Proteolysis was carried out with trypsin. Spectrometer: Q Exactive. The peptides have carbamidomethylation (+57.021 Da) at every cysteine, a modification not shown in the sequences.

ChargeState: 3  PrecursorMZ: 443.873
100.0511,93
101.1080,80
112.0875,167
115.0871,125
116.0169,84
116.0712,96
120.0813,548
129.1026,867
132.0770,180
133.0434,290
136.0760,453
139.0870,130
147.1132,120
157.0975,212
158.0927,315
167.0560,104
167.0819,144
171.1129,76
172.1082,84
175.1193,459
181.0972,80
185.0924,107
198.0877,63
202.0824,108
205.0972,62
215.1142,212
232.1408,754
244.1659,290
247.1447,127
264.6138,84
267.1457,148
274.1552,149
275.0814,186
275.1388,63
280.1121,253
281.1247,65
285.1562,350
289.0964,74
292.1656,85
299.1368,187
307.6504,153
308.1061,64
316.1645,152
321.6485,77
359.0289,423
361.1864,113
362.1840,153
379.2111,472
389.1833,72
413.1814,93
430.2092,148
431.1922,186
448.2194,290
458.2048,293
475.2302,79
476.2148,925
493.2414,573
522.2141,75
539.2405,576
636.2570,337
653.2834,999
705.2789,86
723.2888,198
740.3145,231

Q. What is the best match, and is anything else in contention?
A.
- KYSNPSNCFGR 99%

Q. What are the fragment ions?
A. 175.1193 y1, 232.1408 y2, 379.2111 y3, 539.2405 y4, 653.2834 y5, 740.3145 y6, 476.2148 y8^2+, 292.1656 b2, 493.2414 b4, 158.0927 y1-NH3, 215.1142 y2-NH3, 362.1840 y3-NH3, 522.2141 y4-NH3, 636.2570 y5-NH3, 723.2888 y6-NH3, 274.1552 b2-H2O, 275.1388 b2-NH3, 361.1864 b3-H2O, 181.0972 b3-H2O^2+, 475.2302 b4-H2O, 101.1080 a1, 157.0975 internal PS-CO, 167.0819 internal PS-H2O, 185.0924 internal PS, 202.0824 internal SN, 205.0972 internal FG, 275.0814 internal NC, 280.1121 internal CF-CO, 281.1247 internal SNP-H2O, 299.1368 internal SNP, 308.1061 internal CF, 413.1814 internal NPSN, 112.0875 imm R-NH3, 120.0813 imm F, 133.0434 imm C(cam), 136.0760 imm Y

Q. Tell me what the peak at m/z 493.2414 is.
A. The signal at m/z 493.2414 corresponds to b4, namely the first 4 residues (KYSN), charge 1+.